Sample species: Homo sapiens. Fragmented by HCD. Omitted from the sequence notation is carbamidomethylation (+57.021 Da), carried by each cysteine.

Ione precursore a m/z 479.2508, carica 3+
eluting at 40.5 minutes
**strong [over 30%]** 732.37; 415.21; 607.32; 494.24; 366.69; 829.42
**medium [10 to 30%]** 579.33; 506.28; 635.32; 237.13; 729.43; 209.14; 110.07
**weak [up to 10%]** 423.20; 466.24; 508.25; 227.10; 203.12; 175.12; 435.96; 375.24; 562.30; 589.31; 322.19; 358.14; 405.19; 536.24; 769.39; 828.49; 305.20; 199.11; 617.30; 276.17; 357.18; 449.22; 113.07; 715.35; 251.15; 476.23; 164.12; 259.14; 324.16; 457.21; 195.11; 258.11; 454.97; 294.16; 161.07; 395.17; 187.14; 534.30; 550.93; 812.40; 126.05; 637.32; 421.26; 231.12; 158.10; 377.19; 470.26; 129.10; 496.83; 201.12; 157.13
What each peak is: 110.07 H immonium | 175.12 y1 | 195.11 int. PP | 199.11 int. PE-CO | 201.12 int. VT | 203.12 int. MV-CO | 209.14 a2 | 227.10 int. PE | 231.12 int. MV | 237.13 b2 | 258.11 int. GEA | 259.14 y2-NH3 | 276.17 y2 | 294.16 b3 | 324.16 int. PPE | 357.18 int. VGEA | 358.14 int. PEM | 366.69 y6^2 | 375.24 y3 | 405.19 b4-H2O | 415.21 y7^2 | 423.20 b4 | 457.21 int. PEMV | 466.24 a5 | 476.23 b5-H2O | 494.24 b5 | 506.28 y4 | 579.33 a6 | 589.31 b6-H2O | 607.32 b6 | 617.30 y5-H2O | 635.32 y5 | 715.35 y6-NH3 | 732.37 y6 | 812.40 y7-NH3 | 829.42 y7
Candidate: HVGEALPPEMVTR (0.99)
Modified residues: none | Molecular formula: C62H102N18O19S | Monoisotopic mass: 1434.7289 Da | Mass error: +1.1 ppm | Intensity explained: 87% | Cleavages seen: 11 of 12 | Organism: Homo sapiens | Observed mass: 1434.731 Da | Order taken from the database: H1-V2